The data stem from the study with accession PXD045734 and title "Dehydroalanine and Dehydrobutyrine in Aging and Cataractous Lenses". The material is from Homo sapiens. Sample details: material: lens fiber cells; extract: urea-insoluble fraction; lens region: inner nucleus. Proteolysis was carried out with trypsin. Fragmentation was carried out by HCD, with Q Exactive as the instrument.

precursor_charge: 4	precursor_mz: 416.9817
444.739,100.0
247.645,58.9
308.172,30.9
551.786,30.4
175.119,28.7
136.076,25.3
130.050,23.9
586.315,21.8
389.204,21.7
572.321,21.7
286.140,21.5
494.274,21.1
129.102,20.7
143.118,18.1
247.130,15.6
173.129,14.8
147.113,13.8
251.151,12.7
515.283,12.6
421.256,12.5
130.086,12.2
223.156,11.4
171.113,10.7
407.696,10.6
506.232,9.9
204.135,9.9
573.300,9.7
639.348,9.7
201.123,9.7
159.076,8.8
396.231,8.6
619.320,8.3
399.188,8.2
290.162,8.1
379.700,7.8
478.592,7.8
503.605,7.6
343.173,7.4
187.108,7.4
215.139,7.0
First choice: GRQ(+0.98)YLLRPGEYRR
How sure: 95%
Theoretical neutral mass: 1663.8907 Da
Mass error: +4.2 ppm
Share of listed intensity explained: 28%
Bonds covered: 6 of 12
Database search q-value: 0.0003
Protein's organism: Homo sapiens
Measured neutral mass: 1663.898 Da
Order not shown by the fragments: G1-Q3, L6-R7, P8-E10, Y11-R12
Peak labels: imm. Y at 136.076 | y1 at 175.119 | y3^2 at 247.645 | b3 at 343.173 | y6^2 at 389.204 | b4 at 506.232 | y8-17^2 at 515.283 | b10^2 at 586.315 | b5 at 619.320